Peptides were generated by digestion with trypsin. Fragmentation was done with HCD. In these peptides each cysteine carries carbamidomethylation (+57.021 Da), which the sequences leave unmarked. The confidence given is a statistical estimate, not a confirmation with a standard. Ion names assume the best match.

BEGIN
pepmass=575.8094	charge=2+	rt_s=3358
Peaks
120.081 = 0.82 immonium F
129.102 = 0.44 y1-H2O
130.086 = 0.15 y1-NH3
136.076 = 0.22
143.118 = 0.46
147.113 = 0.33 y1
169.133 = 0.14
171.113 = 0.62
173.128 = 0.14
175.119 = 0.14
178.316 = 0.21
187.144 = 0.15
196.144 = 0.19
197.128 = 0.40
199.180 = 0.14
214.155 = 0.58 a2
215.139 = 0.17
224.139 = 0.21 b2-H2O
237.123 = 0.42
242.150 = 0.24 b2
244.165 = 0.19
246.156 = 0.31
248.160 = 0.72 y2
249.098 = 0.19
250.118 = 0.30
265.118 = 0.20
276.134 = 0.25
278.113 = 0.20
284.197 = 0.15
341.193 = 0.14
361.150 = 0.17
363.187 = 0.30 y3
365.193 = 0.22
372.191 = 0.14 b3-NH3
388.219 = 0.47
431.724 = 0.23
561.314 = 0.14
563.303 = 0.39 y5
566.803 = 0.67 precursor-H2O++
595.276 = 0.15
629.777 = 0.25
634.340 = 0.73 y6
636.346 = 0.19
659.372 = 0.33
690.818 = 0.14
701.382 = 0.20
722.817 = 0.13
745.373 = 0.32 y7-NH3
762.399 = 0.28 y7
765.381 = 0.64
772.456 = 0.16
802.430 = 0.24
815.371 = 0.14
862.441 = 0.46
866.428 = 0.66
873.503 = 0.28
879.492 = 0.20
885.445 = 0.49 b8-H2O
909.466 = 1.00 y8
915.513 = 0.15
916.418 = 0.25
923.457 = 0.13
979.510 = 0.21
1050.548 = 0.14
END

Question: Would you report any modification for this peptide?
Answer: No, there is none to report.

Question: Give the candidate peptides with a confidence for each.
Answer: QLFQASIDTK
P(correct): 0.99

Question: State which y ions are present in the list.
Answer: y1, y2, y3, y5, y6, y7 and y8.